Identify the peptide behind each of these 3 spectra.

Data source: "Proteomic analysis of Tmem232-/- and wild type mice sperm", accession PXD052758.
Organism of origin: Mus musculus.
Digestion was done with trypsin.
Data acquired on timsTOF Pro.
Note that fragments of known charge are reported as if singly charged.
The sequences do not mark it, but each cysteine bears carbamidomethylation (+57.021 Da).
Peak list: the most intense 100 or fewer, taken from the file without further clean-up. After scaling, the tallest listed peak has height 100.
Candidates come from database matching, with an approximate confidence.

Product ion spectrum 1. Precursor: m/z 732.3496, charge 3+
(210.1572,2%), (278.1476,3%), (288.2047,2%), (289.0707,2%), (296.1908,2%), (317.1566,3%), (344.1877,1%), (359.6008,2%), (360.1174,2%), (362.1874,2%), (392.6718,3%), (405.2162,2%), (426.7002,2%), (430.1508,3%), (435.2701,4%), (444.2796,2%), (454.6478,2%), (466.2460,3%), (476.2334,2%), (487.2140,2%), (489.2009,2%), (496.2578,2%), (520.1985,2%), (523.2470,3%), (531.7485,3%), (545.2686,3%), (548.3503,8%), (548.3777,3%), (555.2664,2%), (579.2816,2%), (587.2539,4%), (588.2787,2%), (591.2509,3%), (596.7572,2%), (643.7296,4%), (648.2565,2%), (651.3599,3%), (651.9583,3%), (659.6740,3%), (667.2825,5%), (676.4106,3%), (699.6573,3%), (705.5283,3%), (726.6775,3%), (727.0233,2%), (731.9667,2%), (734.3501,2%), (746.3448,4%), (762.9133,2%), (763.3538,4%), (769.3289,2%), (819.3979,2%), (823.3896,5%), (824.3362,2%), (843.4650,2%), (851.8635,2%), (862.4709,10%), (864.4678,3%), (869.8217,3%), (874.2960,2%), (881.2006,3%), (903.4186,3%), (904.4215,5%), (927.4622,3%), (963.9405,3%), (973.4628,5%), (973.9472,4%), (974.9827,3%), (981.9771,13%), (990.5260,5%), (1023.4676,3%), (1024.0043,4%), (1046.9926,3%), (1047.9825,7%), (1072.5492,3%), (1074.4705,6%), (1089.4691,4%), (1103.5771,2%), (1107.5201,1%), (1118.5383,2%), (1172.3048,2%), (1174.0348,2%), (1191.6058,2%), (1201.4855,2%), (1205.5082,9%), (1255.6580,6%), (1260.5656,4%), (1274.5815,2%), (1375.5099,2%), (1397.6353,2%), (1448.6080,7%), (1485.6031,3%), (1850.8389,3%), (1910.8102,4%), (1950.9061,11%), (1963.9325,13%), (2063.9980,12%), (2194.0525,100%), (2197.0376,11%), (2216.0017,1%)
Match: MTDTERDQIDQDAQIFIR - near certain, 99%
Interpreted peaks:
| m/z | ion |
|---|---|
| 288.2047 | y2 |
| 435.2701 | y3 |
| 489.2009 | b8^2+ |
| 548.3503 | y4 |
| 667.2825 | b11^2+ |
| 676.4106 | y5 |
| 726.6775 | precursor-NH3^3+ |
| 824.3362 | b14^2+ |
| 862.4709 | y7 |
| 973.4628 | y16-NH3^2+ |
| 981.9771 | y16^2+ |
| 990.5260 | y8 |
| 1024.0043 | y17-NH3^2+ |
| 1205.5082 | b10 |
| 1448.6080 | b12 |
| 2063.9980 | y17 |

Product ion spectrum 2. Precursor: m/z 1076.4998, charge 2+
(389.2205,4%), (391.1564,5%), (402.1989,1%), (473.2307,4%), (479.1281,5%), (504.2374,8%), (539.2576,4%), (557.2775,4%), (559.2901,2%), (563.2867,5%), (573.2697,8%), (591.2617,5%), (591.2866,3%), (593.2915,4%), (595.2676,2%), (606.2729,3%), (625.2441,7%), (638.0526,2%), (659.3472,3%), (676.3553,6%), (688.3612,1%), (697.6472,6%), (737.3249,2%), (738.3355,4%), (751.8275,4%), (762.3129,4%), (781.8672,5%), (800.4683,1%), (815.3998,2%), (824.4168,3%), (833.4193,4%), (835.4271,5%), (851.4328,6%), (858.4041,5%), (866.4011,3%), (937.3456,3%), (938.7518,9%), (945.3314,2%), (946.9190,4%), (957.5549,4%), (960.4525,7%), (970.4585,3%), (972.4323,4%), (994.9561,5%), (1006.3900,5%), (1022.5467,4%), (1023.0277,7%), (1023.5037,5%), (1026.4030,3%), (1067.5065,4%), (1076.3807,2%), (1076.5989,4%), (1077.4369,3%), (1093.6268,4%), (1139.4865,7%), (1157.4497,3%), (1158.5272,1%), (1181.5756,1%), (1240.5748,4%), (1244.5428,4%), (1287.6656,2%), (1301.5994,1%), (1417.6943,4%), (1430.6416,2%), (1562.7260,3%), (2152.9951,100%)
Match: FIQDSIFGLCPHMTEDNK - very likely, 90%
Interpreted peaks:
| m/z | ion |
|---|---|
| 389.2205 | b3 |
| 504.2374 | b4 |
| 563.2867 | a5 |
| 573.2697 | b5-H2O |
| 591.2866 | b5 |
| 606.2729 | y5 |
| 737.3249 | y6 |
| 815.3998 | b14-H2O^2+ |
| 833.4193 | b7-H2O |
| 851.4328 | b7 |
| 1067.5065 | precursor-H2O^2+ |
| 1181.5756 | b10 |
| 1244.5428 | y10 |
| 1430.6416 | y12-H2O |

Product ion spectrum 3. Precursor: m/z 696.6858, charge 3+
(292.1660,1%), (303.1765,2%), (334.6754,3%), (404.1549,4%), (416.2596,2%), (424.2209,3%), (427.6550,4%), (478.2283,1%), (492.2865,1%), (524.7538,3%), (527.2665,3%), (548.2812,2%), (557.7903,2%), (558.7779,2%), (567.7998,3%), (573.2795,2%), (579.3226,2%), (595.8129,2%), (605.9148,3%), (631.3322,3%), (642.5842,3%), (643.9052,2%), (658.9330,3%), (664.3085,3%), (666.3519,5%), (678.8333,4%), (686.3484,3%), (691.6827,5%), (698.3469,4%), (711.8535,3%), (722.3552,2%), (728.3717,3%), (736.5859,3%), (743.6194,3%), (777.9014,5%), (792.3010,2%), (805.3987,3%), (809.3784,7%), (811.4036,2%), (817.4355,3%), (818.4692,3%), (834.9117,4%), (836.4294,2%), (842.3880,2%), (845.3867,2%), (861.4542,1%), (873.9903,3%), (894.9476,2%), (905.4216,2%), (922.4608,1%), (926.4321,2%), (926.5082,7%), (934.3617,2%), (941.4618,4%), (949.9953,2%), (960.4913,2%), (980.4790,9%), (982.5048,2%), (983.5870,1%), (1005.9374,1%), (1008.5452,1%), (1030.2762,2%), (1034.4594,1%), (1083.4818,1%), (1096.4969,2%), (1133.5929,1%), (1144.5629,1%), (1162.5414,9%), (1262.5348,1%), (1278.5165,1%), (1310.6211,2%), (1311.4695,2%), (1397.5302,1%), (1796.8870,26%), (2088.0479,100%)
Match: KYEGGRELNDFISYLQR - near certain, 99%
Interpreted peaks:
| m/z | ion |
|---|---|
| 292.1660 | b2 |
| 303.1765 | y2 |
| 416.2596 | y3 |
| 478.2283 | b4 |
| 579.3226 | y4 |
| 666.3519 | y5 |
| 711.8535 | b12^2+ |
| 926.5082 | y7 |
| 980.4790 | y16^2+ |
| 1162.5414 | b10 |
| 1796.8870 | y15 |
| 2088.0479 | precursor |